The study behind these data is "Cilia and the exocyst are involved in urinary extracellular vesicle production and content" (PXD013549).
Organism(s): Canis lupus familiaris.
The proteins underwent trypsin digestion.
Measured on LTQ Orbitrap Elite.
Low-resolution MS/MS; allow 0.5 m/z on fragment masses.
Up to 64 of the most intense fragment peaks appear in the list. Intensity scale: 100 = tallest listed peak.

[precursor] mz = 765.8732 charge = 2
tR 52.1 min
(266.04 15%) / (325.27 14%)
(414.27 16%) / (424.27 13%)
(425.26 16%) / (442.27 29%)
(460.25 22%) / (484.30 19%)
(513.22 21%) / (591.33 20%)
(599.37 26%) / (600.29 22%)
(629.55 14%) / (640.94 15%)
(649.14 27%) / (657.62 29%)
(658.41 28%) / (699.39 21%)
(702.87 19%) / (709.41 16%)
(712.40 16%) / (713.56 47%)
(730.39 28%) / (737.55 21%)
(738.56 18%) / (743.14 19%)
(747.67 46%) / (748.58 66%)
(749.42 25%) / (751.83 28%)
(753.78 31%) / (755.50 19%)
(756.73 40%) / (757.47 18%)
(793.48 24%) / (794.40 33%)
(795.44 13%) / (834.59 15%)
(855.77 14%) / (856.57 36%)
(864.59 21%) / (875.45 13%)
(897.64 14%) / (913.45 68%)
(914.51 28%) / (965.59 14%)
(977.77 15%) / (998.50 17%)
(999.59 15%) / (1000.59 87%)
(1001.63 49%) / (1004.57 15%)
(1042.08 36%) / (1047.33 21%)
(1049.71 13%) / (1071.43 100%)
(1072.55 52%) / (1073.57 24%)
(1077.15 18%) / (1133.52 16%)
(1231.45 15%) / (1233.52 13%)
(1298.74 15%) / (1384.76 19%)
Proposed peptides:
* SEGSVASGSGLDSLHK	0.99
Mods: none | Elemental formula: C62H103N19O26 | Calculated mass: 1529.7322 Da | Mass error: -0.2 ppm | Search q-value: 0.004 | Species: Canis lupus
Annotation:
1071.43  y11
1000.59  y10
913.45  y9
1072.55  y11 M+1
1001.63  y10 M+1
713.56  y15-H2O++
756.73  prec-H2O++
856.57  y8
442.27  b5-H2O
599.37  y5
460.25  b5
1047.33  b12
513.22  b6-H2O
484.30  y4
1384.76  b15
712.40  y6
629.55  y13++